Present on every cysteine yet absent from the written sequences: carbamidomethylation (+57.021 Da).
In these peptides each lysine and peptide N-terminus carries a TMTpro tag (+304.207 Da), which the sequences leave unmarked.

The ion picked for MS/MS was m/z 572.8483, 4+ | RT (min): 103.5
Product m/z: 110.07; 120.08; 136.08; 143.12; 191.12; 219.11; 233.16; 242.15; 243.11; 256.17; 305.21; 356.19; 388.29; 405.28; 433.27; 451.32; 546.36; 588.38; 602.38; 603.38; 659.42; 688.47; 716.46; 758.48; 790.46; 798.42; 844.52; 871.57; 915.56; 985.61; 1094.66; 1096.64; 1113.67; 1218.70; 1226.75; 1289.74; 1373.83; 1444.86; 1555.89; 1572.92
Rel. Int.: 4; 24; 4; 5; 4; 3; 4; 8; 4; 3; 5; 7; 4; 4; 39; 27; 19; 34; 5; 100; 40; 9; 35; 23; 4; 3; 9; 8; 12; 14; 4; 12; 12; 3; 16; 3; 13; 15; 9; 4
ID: QLGLQAFLQNLVAHK
Reliability: 99%
Other possibilities: none
Monoisotopic mass: 2287.3662 Da
Bond coverage: 14 of 14
Peak labels:
451.32	y1
588.38	y2
659.42	y3
758.48	y4
871.57	y5
985.61	y6
1113.67	y7
1226.75	y8
1373.83	y9
1444.86	y10
1572.92	y11
433.27	b1
546.36	b2
603.38	b3
716.46	b4
844.52	b5
915.56	b6
1096.64	y7-NH3
1555.89	y11-NH3
405.28	a1
688.47	a4
191.12	internal AF-CO
219.11	internal AF
242.15	internal LQ
243.11	internal QN
356.19	internal LQN
110.07	Imm-H
120.08	Imm-F
305.21	cleaved tag

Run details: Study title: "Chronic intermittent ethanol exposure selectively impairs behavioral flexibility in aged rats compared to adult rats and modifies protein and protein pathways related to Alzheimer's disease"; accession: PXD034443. Biological source: Rattus norvegicus. The peptides result from digestion with trypsin. Tandem mass spectra were obtained on Q Exactive HF.